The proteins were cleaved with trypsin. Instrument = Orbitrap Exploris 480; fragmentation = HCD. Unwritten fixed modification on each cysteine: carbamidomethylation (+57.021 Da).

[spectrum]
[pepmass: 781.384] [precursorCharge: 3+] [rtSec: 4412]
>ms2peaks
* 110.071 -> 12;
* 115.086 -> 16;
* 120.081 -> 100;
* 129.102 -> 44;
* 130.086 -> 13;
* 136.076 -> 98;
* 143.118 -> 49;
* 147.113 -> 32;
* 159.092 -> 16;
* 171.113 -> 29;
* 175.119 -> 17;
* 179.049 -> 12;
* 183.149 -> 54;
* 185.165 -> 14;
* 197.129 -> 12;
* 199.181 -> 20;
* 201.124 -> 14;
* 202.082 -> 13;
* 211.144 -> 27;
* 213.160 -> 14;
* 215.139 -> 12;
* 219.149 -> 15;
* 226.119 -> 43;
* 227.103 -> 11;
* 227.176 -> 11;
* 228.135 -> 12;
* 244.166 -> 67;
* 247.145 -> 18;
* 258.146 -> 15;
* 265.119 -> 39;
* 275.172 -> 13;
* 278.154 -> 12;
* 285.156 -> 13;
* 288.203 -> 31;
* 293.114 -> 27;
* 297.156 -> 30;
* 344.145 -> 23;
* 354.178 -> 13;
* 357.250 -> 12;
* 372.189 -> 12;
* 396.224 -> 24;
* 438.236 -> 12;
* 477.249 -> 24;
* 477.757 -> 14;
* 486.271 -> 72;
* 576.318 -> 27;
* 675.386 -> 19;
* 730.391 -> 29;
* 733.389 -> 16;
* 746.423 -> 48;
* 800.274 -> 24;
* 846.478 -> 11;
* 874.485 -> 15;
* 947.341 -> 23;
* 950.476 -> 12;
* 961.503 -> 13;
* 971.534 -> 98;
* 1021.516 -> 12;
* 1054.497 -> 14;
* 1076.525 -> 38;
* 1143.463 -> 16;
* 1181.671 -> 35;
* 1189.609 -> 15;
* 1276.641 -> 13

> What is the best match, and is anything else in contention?
YEGGDYDFLTPLPQAVVAQMK
Confidence in the match: 0.99

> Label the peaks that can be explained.
- 120.081: immonium F
- 129.102: y1-H2O+
- 130.086: y1-NH3+
- 136.076: immonium Y
- 143.118: int AV-CO
- 147.113: y1+
- 171.113: int AV
- 183.149: int PL-CO
- 197.129: int LT-H2O
- 211.144: int PL
- 215.139: int LT
- 226.119: int PQ
- 265.119: a2+
- 278.154: y2+
- 293.114: b2+
- 297.156: int PQA
- 396.224: int PQAV
- 477.249: y4+
- 477.757: y9-NH3++
- 486.271: y9++
- 576.318: y5+
- 675.386: y6+
- 746.423: y7+
- 800.274: b7+
- 874.485: y8+
- 947.341: b8+
- 971.534: y9+
- 1143.463: b10-H2O+
- 1181.671: y11+

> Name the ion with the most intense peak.
The signal at m/z 120.081 is annotated immonium F: the immonium ion of phenylalanine.

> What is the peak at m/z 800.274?
m/z 800.274 is labelled b7+, which refers to the first 7 residues (YEGGDYD), charge 1+.

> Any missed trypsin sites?
There are none.

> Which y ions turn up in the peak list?
y1, y2, y4, y5, y6, y7, y8, y9 and y11.